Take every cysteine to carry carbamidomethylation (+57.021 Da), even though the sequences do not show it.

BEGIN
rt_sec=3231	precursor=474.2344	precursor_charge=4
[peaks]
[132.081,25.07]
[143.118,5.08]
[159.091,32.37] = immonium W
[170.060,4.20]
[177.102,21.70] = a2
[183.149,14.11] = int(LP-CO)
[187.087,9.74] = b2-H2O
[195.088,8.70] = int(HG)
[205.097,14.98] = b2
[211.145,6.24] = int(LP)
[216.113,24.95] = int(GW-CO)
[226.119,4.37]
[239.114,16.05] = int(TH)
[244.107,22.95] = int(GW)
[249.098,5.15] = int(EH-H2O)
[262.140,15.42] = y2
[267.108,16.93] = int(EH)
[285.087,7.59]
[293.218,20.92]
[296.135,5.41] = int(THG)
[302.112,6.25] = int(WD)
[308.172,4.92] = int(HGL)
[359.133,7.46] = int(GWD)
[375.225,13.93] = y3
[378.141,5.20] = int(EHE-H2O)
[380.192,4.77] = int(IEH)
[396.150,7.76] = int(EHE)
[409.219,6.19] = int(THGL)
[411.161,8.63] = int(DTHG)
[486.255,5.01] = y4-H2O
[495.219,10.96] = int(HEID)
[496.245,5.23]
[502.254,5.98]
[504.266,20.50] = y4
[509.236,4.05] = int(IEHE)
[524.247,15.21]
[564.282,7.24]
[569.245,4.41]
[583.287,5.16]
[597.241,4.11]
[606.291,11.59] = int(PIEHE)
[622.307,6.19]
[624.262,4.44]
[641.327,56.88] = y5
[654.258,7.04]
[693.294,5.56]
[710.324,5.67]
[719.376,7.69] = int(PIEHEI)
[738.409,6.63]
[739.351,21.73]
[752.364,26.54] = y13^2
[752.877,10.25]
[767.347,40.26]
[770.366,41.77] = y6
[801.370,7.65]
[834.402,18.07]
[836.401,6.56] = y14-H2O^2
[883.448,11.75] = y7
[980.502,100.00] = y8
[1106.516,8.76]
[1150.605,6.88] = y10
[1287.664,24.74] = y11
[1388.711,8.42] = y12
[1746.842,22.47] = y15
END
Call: FGWDTHGLPIEHEIDK (99%)
Mods: none | Chemical formula: C87H124N22O26 | Mass error: +1.5 ppm | Backbone bonds with an ion: 13 of 15 | Taxon: Sordaria macrospora | Stretches of unproven order: G7-L8, D15-K16

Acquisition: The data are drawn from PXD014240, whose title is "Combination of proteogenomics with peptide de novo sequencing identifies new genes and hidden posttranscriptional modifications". The biological material was derived from Sordaria macrospora. The sample: strain: R19027 (wild type); genotype: wild type; genome: PRJNA391581; material: mycelium; time: 7 days; medium: BMM liquid medium; method: trypsin digestion, pH 8. Proteolysis was carried out with trypsin.